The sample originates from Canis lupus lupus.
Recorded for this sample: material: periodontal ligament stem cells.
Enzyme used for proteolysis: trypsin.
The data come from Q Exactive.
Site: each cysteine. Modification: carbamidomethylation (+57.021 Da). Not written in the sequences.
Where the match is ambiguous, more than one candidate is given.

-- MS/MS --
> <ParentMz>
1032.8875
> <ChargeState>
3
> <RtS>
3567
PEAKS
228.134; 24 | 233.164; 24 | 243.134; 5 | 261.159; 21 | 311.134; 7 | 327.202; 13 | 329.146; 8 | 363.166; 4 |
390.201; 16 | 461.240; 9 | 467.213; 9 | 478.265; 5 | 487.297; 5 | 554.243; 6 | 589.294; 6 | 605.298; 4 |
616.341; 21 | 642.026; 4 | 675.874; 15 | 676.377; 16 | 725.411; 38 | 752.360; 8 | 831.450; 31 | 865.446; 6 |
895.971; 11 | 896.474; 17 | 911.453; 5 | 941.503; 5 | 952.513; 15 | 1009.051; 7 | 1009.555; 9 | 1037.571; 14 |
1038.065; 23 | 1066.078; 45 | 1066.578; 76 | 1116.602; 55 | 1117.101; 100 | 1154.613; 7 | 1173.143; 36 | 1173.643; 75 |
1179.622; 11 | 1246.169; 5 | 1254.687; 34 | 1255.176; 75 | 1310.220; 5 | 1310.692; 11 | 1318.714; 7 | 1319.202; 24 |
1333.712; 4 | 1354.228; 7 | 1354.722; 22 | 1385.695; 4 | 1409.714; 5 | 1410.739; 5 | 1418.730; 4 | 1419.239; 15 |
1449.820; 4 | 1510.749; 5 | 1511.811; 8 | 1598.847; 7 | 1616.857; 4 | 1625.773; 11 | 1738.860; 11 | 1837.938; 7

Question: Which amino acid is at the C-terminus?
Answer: Arginine (R).

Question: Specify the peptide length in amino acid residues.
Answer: It has 28 residues.

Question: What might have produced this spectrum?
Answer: FLEAQYLTGGLIEPDVPGRVPLDEALQR [0.99]

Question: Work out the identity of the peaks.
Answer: {"y4": 487.297, "y5": 616.341, "y8": 941.503, "y12^2+": 675.874, "y13": 1449.820, "y13^2+": 725.411, "y15^2+": 831.450, "y16^2+": 895.971, "y17^2+": 952.513, "y18^2+": 1009.051, "y19^2+": 1037.571, "y20^2+": 1066.078, "y21^2+": 1116.602, "y22^2+": 1173.143, "y24^2+": 1318.714, "y25^2+": 1354.228, "y26^2+": 1418.730, "b2": 261.159, "b3": 390.201, "b4": 461.240, "b5": 589.294, "b6": 752.360, "b7": 865.446, "y12-NH3": 1333.712, "y23-NH3^2+": 1246.169, "a2": 233.164, "int GGL": 228.134, "int LE": 243.134, "int EAQ-H2O": 311.134, "int EAQ": 329.146, "int AQY": 363.166, "y12^2+ 13C": 676.377, "y16^2+ 13C": 896.474, "y18^2+ 13C": 1009.555, "y19^2+ 13C": 1038.065, "y20^2+ 13C": 1066.578, "y21^2+ 13C": 1117.101, "y22^2+ 13C": 1173.643}

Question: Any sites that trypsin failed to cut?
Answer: 1 altogether: after R19.

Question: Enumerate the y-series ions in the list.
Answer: y4, y5, y8, y12, y13, y15, y16, y17, y18, y19, y20, y21, y22, y24, y25 and y26.